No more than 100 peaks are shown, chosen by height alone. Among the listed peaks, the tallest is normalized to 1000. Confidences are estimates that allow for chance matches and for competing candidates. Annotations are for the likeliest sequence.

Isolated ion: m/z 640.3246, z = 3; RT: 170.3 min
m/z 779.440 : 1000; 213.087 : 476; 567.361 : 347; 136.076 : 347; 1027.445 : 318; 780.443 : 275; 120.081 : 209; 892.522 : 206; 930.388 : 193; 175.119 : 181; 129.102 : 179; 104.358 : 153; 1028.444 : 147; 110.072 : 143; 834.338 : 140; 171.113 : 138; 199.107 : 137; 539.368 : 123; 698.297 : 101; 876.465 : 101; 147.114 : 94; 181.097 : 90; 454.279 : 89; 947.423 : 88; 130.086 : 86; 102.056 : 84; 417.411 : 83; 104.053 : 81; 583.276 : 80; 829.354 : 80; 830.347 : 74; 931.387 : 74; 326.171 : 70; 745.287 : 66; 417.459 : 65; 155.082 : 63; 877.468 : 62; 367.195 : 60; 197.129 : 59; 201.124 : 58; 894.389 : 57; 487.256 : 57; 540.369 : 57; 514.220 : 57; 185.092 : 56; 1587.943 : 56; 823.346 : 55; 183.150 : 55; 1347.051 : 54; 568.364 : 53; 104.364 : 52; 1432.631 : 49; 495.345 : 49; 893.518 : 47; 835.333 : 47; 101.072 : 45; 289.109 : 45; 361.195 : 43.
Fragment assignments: 147.11 y1+ +K, 367.20 y3+ +GY, 583.28 y5+ +ES, 698.30 y6+ +D, 829.35 y7+ +M, 930.39 y8+ +T, 1027.45 y9+ +P, 514.22 y9++, 454.28 b4+, 567.36 b5+ +L, 779.44 b7+ +PD, 892.52 b8+ +L, 129.10 y1-H2O+, 130.09 y1-NH3+, 539.37 a5+, 171.11 int. PT-CO, 181.10 int. PT-H2O, 185.09 int. PD-CO, 197.13 int. VP, 199.11 int. PT, 213.09 int. PD, 326.17 int. LPD, 102.06 immonium E, 104.05 immonium M, 136.08 immonium Y, 540.37 a5+ iso1, 568.36 b5+ iso1, 780.44 b7+ iso1, 893.52 b8+ iso1, 931.39 y8+ iso1, 1028.44 y9+ iso1
Leading candidate: RVPTLPDLPTMDESGYK
Est. probability: 99%
Modifications: none | Formula: C84H135N21O28S | Explained intensity: 71% | Bonds covered: 10 of 16 | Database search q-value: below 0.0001 | Protein: Tripartite tricarboxylate transporter family receptor (L490_3794, A0ABR4RB56) | Organism: Bordetella bronchiseptica | Measured neutral mass: 1917.952 Da

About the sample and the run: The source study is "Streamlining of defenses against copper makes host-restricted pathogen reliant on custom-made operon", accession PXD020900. The sample originates from Bordetella bronchiseptica. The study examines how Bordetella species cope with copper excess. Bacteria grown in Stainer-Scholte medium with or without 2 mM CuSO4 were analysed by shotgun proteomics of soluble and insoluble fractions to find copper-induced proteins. Cleavage enzyme: trypsin. For these measurements the instrument was Q Exactive.